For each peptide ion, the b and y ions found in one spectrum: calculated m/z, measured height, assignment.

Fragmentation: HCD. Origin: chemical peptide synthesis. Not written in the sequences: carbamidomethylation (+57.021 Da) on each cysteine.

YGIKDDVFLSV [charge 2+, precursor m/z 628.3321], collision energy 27
'118.086' '0.106' <y1+>
'205.118' '0.866' <y2+>
'221.092' '0.023' <b2+>
'318.202' '0.068' <y3+>
'334.176' '0.009' <b3+>
'462.271' '0.015' <b4+>
'465.271' '0.011' <y4+>
'469.735' '0.058' <b8++>
'526.277' '0.045' <b9++>
'546.800' '0.017' <y10++>
'569.793' '0.080' <b10++>
'577.298' '0.028' <b5+>
'692.325' '0.050' <b6+>
'791.393' '0.434' <b7+>
'922.488' '0.018' <y8+>
'938.462' '1.000' <b8+>
'1035.572' '0.009' <y9+>
'1051.546' '0.541' <b9+>
'1092.594' '0.011' <y10+>
'1138.578' '0.054' <b10+>

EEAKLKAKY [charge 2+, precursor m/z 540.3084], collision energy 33
'182.081' '0.533' <y1+>
'259.092' '0.465' <b2+>
'310.176' '0.394' <y2+>
'375.747' '0.166' <y6++>
'381.213' '0.381' <y3+>
'411.266' '0.692' <y7++>
'449.771' '1.000' <b8++>
'475.787' '0.121' <y8++>
'509.308' '0.436' <y4+>
'571.309' '0.209' <b5+>
'622.392' '0.577' <y5+>
'750.487' '0.280' <y6+>
'770.441' '0.236' <b7+>
'821.524' '0.658' <y7+>
'898.536' '0.225' <b8+>

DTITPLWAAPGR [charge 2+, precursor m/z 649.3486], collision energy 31
'175.119' '0.065' <y1+>
'217.082' '0.092' <b2+>
'329.193' '0.114' <y3+>
'330.166' '0.054' <b3+>
'400.230' '0.099' <y4+>
'431.214' '0.099' <b4+>
'434.245' '0.141' <y8++>
'471.267' '0.188' <y5+>
'484.769' '0.054' <y9++>
'641.350' '0.010' <b6+>
'657.347' '0.242' <y6+>
'770.431' '0.071' <y7+>
'827.430' '0.016' <b7+>
'867.484' '1.000' <y8+>
'898.467' '0.009' <b8+>
'968.531' '0.236' <y9+>
'1081.615' '0.039' <y10+>

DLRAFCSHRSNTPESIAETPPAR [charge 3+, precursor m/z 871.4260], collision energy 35
'175.119' '1.000' <y1+>
'229.118' '0.168' <b2+>
'343.209' '0.117' <y3+>
'385.219' '0.227' <b3+>
'440.262' '0.568' <y4+>
'541.309' '0.520' <y5+>
'572.277' '0.139' <b9++>
'584.304' '0.093' <y11++>
'670.352' '0.152' <y6+>
'672.815' '0.080' <b11++>
'723.339' '0.093' <b12++>
'741.389' '0.398' <y7+>
'763.356' '0.083' <b6+>
'813.416' '0.155' <y15++>
'836.386' '0.236' <b14++>
'854.473' '0.168' <y8+>
'925.461' '0.108' <y17++>
'936.445' '0.116' <b16++>
'941.505' '0.331' <y9+>
'1005.477' '0.141' <y18++>
'1036.484' '0.276' <b18++>
'1070.548' '0.151' <y10+>
'1079.011' '0.227' <y19++>
'1087.008' '0.146' <b19++>
'1114.529' '0.274' <y20++>
'1167.600' '0.249' <y11+>
'1184.061' '0.090' <b21++>

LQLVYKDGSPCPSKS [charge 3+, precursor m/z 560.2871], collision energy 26
'106.050' '0.010' <y1+>
'209.618' '0.005' <y4++>
'234.145' '0.024' <y2+>
'242.150' '0.518' <b2+>
'289.634' '0.002' <y5++>
'321.177' '0.005' <y3+>
'338.160' '0.176' <y6++>
'355.234' '0.117' <b3+>
'381.676' '0.006' <y7++>
'418.230' '0.124' <y4+>
'430.747' '0.003' <b7++>
'454.302' '0.024' <b4+>
'459.258' '0.003' <b8++>
'502.774' '0.010' <b9++>
'531.748' '0.050' <y10++>
'578.260' '0.019' <y5+>
'613.280' '0.220' <y11++>
'617.366' '0.009' <b5+>
'631.316' '0.007' <b11++>
'662.814' '0.275' <y12++>
'675.313' '0.100' <y6+>
'719.356' '1.000' <y13++>
'723.358' '0.005' <b13++>
'762.345' '0.011' <y7+>
'783.385' '0.078' <y14++>
'787.406' '0.006' <b14++>
'819.367' '0.029' <y8+>
'860.488' '0.004' <b7+>
'934.393' '0.049' <y9+>
'1004.541' '0.034' <b9+>
'1062.488' '0.016' <y10+>
'1225.552' '0.017' <y11+>

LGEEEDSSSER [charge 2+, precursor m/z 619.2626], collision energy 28
'171.113' '0.493' <b2+>
'175.119' '0.201' <y1+>
'300.155' '0.487' <b3+>
'304.162' '0.098' <y2+>
'391.194' '0.236' <y3+>
'429.198' '0.301' <b4+>
'469.689' '0.088' <y8++>
'478.226' '0.370' <y4+>
'534.210' '0.269' <y9++>
'558.241' '0.167' <b5+>
'562.721' '0.145' <y10++>
'565.258' '0.608' <y5+>
'673.268' '0.135' <b6+>
'680.285' '0.985' <y6+>
'809.327' '1.000' <y7+>
'938.370' '0.846' <y8+>
'1067.412' '0.278' <y9+>
'1124.434' '0.846' <y10+>

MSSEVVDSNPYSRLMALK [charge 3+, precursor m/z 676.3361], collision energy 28
'147.113' '0.111' <y1+>
'219.080' '0.230' <b2+>
'260.197' '0.099' <y2+>
'306.112' '0.019' <b3+>
'331.234' '0.054' <y3+>
'435.154' '0.101' <b4+>
'462.274' '0.022' <y4+>
'534.223' '0.058' <b5+>
'539.807' '0.097' <y9++>
'596.829' '0.059' <y10++>
'640.345' '0.277' <y11++>
'697.858' '0.440' <y12++>
'747.393' '1.000' <y13++>
'796.927' '0.695' <y14++>
'818.492' '0.072' <y7+>
'861.448' '0.298' <y15++>
'904.964' '0.729' <y16++>
'948.480' '0.715' <y17++>
'1078.608' '0.127' <y9+>
'1279.683' '0.021' <y11+>
'1394.710' '0.042' <y12+>

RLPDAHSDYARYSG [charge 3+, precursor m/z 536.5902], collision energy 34
'163.071' '0.031' <y2+>
'270.192' '0.047' <b2+>
'326.135' '0.016' <y3+>
'345.688' '0.199' <b6++>
'367.245' '0.010' <b3+>
'389.204' '0.081' <b7++>
'446.717' '0.155' <b8++>
'482.272' '1.000' <b4+>
'528.231' '0.192' <y9++>
'553.309' '0.782' <b5+>
'563.749' '0.182' <y10++>
'621.263' '0.007' <y11++>
'641.818' '0.018' <b11++>
'669.789' '0.030' <y12++>
'690.368' '0.037' <b6+>
'716.336' '0.339' <y6+>
'726.331' '0.017' <y13++>
'831.363' '0.272' <y7+>
'892.427' '0.009' <b8+>
'918.395' '0.705' <y8+>
'1055.454' '0.018' <y9+>
'1126.528' '0.006' <b10+>

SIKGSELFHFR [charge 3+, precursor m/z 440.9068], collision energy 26
'175.119' '0.145' <y1+>
'201.123' '0.878' <b2+>
'230.127' '0.149' <y3++>
'303.661' '0.117' <y4++>
'322.187' '0.142' <y2+>
'360.203' '0.088' <y5++>
'424.724' '0.069' <y6++>
'459.246' '0.379' <y3+>
'468.240' '0.032' <y7++>
'496.751' '0.408' <y8++>
'500.267' '0.057' <b9++>
'560.799' '1.000' <y9++>
'602.314' '0.083' <b6+>
'606.315' '0.185' <y4+>
'715.398' '0.117' <b7+>
'719.399' '0.055' <y5+>
'992.495' '0.064' <y8+>

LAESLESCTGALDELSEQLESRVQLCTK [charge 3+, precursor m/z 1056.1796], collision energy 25
'147.113' '0.016' <y1+>
'185.128' '0.328' <b2+>
'248.160' '0.038' <y2+>
'314.171' '0.165' <b3+>
'401.203' '0.204' <b4+>
'408.191' '0.091' <y3+>
'496.271' '0.159' <y8++>
'514.287' '0.137' <b5+>
'521.275' '0.069' <y4+>
'617.335' '0.013' <y10++>
'643.330' '0.119' <b6+>
'649.334' '0.048' <y5+>
'681.364' '0.019' <y11++>
'730.362' '0.050' <b7+>
'748.402' '0.020' <y6+>
'789.401' '0.059' <y13++>
'845.943' '0.039' <y14++>
'890.392' '0.017' <b8+>
'904.503' '0.017' <y7+>
'910.465' '0.098' <y15++>
'967.978' '0.145' <y16++>
'991.535' '0.056' <y8+>
'1024.520' '0.196' <y17++>
'1048.462' '0.025' <b10+>
'1060.039' '0.138' <y18++>
'1088.549' '0.475' <y19++>
'1119.499' '0.022' <b11+>
'1120.578' '0.027' <y9+>
'1139.073' '0.394' <y20++>
'1219.089' '0.416' <y21++>
'1232.583' '0.013' <b12+>
'1233.662' '0.039' <y10+>
'1262.604' '1.000' <y22++>
'1327.126' '0.730' <y23++>
'1361.721' '0.019' <y11+>
'1383.668' '0.188' <y24++>
'1427.184' '0.214' <y25++>
'1490.763' '0.020' <y12+>
'1491.705' '0.057' <y26++>
'1690.879' '0.013' <y14+>
'1819.922' '0.023' <y15+>
'1934.949' '0.017' <y16+>

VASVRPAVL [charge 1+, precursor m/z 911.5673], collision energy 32
'171.113' '0.062' <b2+>
'231.170' '0.031' <y2+>
'258.145' '0.110' <b3+>
'357.213' '0.035' <b4+>
'399.260' '0.363' <y4+>
'513.314' '1.000' <b5+>
'555.361' '0.079' <y5+>
'610.367' '0.028' <b6+>
'654.430' '0.040' <y6+>
'681.404' '0.059' <b7+>
'741.462' '0.033' <y7+>
'780.473' '0.279' <b8+>

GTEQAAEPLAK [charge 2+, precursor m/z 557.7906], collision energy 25
'147.113' '0.088' <y1+>
'159.076' '0.140' <b2+>
'218.150' '0.093' <y2+>
'288.119' '0.080' <b3+>
'331.234' '0.013' <y3+>
'350.205' '0.024' <y7++>
'414.235' '0.115' <y8++>
'416.178' '0.132' <b4+>
'428.287' '0.611' <y4+>
'478.756' '0.175' <y9++>
'487.215' '0.212' <b5+>
'529.280' '0.034' <y10++>
'557.329' '0.387' <y5+>
'628.366' '1.000' <y6+>
'687.294' '0.112' <b7+>
'699.404' '0.977' <y7+>
'827.462' '0.435' <y8+>
'897.431' '0.031' <b9+>
'956.505' '0.142' <y9+>
'968.468' '0.063' <b10+>

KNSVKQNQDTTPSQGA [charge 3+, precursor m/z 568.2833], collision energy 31
'147.076' '0.933' <y2+>
'243.145' '0.093' <b2+>
'275.135' '0.102' <y3+>
'330.177' '0.033' <b3+>
'362.167' '0.033' <y4+>
'429.246' '0.207' <b4+>
'459.220' '0.240' <y5+>
'464.254' '0.033' <b8++>
'521.767' '0.116' <b9++>
'557.341' '0.049' <b5+>
'572.291' '0.158' <b10++>
'622.815' '1.000' <b11++>
'671.341' '0.081' <b12++>
'685.399' '0.032' <b6+>
'714.857' '0.251' <b13++>
'778.887' '0.146' <b14++>
'807.398' '0.041' <b15++>
'927.501' '0.049' <b8+>
'1042.528' '0.072' <b9+>
'1143.575' '0.057' <b10+>
'1244.623' '0.173' <b11+>
'1428.708' '0.021' <b13+>

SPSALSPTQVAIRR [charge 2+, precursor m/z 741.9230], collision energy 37
'175.119' '1.000' <y1+>
'185.092' '0.689' <b2+>
'272.124' '0.399' <b3+>
'331.220' '0.068' <y2+>
'343.161' '0.684' <b4+>
'456.245' '0.391' <b5+>
'470.788' '0.299' <y8++>
'514.304' '0.384' <y9++>
'515.341' '0.096' <y4+>
'543.277' '0.095' <b6+>
'570.846' '0.176' <y10++>
'606.365' '0.126' <y11++>
'614.410' '0.078' <y5+>
'649.881' '0.282' <y12++>
'698.407' '0.365' <y13++>
'940.569' '0.646' <y8+>
'1027.601' '0.548' <y9+>
'1211.722' '0.132' <y11+>
'1298.754' '0.148' <y12+>
'1308.727' '0.145' <b13+>